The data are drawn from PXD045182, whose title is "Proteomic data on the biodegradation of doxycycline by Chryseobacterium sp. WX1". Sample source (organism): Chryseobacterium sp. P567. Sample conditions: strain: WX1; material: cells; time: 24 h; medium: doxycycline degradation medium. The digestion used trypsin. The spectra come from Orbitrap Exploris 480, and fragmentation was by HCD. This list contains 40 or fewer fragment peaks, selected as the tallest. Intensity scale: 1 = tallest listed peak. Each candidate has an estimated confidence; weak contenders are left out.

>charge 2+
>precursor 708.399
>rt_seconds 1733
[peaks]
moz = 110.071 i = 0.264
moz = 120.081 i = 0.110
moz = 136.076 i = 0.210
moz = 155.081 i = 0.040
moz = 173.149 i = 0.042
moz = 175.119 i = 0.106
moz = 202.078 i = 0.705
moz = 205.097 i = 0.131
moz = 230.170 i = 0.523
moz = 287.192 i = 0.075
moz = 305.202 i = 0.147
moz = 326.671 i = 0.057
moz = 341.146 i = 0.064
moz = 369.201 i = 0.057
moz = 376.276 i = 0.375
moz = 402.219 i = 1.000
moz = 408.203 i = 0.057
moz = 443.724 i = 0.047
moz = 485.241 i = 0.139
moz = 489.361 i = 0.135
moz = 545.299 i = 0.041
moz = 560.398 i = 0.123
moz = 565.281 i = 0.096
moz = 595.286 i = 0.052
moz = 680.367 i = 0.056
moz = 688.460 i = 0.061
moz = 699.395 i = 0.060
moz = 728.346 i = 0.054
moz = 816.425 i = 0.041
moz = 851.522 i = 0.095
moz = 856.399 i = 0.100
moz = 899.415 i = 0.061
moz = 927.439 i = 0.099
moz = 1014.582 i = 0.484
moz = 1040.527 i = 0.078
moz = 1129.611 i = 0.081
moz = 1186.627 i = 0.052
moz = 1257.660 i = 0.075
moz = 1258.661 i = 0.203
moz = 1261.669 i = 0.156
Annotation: 376.276 is y(1) +K[+229.1629], 489.361 is y(2) +L, 560.398 is y(3) +A, 688.460 is y(4) +Q, 851.522 is y(5) +Y, 1014.582 is y(6) +Y, 1129.611 is y(7) +N[+0.9840], 287.192 is b(1) +[+229.1629]-G, 402.219 is b(2) +N[+0.9840], 565.281 is b(3) +Y, 728.346 is b(4) +Y, 856.399 is b(5) +Q, 927.439 is b(6) +A, 1040.527 is b(7) +L, 699.395 is prec-18^2+, 136.076 is immonium Y, 230.170 is tag ion
Suggested sequence: [+229.1629]-GN[+0.9840]YYQALK[+229.1629] 99%
PTMs: a TMT 6/10/11-plex tag on the N-terminus, deamidation on N2 and a TMT 6/10/11-plex tag on K8
Formula: C60[13C]8H104N12[15N]2O18
Theoretical neutral mass: 1414.7862 Da
Explained intensity: 57%
Backbone bonds with an ion: 7 of 7
Precursor neutral mass: 1414.783 Da
Order not shown by the fragments: none